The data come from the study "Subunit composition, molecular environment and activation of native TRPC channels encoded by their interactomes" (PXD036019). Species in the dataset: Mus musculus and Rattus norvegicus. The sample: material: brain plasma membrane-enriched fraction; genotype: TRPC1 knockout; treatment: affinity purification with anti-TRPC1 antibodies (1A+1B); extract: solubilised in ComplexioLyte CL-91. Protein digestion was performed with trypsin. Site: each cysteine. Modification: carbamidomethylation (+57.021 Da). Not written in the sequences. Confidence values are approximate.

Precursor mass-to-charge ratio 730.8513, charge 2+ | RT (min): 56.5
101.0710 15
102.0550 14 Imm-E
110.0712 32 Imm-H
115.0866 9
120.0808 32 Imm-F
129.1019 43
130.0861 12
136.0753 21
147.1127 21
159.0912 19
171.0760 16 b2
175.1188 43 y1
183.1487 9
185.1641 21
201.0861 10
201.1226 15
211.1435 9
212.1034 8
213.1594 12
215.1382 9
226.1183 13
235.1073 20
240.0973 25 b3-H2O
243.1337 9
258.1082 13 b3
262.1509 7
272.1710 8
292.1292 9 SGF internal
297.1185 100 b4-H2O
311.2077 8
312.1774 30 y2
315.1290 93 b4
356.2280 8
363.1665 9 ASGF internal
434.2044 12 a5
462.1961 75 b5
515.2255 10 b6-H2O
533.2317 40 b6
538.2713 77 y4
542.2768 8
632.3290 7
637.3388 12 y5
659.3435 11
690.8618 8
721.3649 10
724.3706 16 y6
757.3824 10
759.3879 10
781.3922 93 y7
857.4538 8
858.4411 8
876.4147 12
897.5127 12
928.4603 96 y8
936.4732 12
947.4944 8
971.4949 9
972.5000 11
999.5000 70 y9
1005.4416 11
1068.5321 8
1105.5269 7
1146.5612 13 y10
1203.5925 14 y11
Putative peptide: [+27.9949]-AASGFAFGSVPEHR
Confidence in the match: good, 90%
PTMs: formylation on the N-terminus; Elemental formula: C65H93N19O20; Calculated monoisotopic mass: 1459.6844 Da; Bond coverage: 11 of 13; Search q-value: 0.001; Source protein: Glutamate receptor ionotropic, delta-2 (Grid2, Q61625); Location: 948-961; Protein's organism: Mus musculus